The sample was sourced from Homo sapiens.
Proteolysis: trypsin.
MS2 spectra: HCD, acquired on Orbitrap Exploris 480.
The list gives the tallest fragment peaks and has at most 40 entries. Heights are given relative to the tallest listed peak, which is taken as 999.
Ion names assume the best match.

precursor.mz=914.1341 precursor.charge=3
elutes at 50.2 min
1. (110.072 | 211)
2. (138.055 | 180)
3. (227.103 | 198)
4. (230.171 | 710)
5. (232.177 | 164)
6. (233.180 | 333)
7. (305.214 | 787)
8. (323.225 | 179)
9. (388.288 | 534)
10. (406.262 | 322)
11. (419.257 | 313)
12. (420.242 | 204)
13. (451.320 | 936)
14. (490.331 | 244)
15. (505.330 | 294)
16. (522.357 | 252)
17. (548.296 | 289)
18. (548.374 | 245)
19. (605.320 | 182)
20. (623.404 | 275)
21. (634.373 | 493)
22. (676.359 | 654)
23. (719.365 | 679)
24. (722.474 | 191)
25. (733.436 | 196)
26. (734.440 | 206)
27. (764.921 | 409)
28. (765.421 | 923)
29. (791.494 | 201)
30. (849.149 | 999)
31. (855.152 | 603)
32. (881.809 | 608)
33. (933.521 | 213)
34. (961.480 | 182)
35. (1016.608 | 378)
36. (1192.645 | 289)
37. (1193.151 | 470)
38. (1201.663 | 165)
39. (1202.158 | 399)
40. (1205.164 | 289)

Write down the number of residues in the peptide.
Number of residues: 19.

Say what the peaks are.
| m/z | ion |
|---|---|
| 305.21 | intact tag |
| 406.26 | b1 |
| 451.32 | y1 |
| 505.33 | b2 |
| 522.36 | y2 |
| 623.40 | y3 |
| 634.37 | b3 |
| 722.47 | y4 |
| 733.44 | b4 |
| 764.92 | b12-H3PO4^2+ |
| 791.49 | y5-H3PO4 |
| 933.52 | b6 |
| 1016.61 | y7-H3PO4 |

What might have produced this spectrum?
* (+304.21)-TVEVAEGEAVRT(+79.97)PQS(+79.97)VTAK(+304.21) (very high)

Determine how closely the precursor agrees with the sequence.
The calculated m/z is 914.1320, so the error is +2.3 ppm.

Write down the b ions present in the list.
b1, b2, b3, b4 and b6.

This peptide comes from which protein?
Protein LYRIC (MTDH, Q86UE4), residues 132 to 150.